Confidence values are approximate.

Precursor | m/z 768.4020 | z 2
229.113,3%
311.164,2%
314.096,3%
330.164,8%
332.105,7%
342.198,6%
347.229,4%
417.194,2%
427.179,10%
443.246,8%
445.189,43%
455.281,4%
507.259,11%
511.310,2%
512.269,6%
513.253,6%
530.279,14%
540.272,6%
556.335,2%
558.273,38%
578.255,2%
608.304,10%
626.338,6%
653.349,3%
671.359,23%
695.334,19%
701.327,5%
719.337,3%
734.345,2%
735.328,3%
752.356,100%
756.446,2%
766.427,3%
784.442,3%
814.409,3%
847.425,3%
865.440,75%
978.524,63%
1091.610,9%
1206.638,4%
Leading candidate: LDTDILLGSTC(+57.02)SLK (prob. 0.99)
Modifications: carbamidomethylation on C11
Elemental formula: C65H114N16O24S
Theoretical neutral mass: 1534.7913 Da
Error: -1.2 ppm
Intensity explained: 91%
Cleavages seen: 9 of 13
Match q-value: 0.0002
Protein match: Glycerol-3-phosphate phosphatase (Pgp, Q8CHP8)
Residues: 262-275
Organism: Mus musculus
Precursor neutral mass: 1534.789 Da
Explained peaks:
229.113,3% [unknown]
311.164,2% [unknown]
314.096,3% [internal-DTD-18]
330.164,8% [b(3)]
332.105,7% [internal-DTD]
342.198,6% [internal-DIL]
347.229,4% [y(3)]
417.194,2% [a(4)]
427.179,10% [b(4)-18]
443.246,8% [internal-TDIL]
445.189,43% [b(4)]
455.281,4% [internal-DILL]
507.259,11% [y(4)]
511.310,2% [unknown]
512.269,6% [unknown]
513.253,6% [unknown]
530.279,14% [a(5)]
540.272,6% [unknown]
556.335,2% [unknown]
558.273,38% [b(5)]
578.255,2% [unknown]
608.304,10% [y(5)]
626.338,6% [unknown]
653.349,3% [b(6)-18]
671.359,23% [b(6)]
695.334,19% [y(6)]
701.327,5% [unknown]
719.337,3% [unknown]
734.345,2% [y(7)-18]
735.328,3% [y(7)-17]
752.356,100% [y(7)]
756.446,2% [a(7)]
766.427,3% [b(7)-18]
784.442,3% [b(7)]
814.409,3% [unknown]
847.425,3% [y(8)-18]
865.440,75% [y(8)]
978.524,63% [y(9)]
1091.610,9% [y(10)]
1206.638,4% [y(11)]

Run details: Material from Mus musculus was analysed. Sample details: material: sperm from caudal epididymis; time: 8 weeks old; multiplexed genotypes: Tmem232 knockout and wild type. Digestion enzyme: trypsin. Run on timsTOF Pro. The software merged each recognised isotope cluster into one peak at charge 1.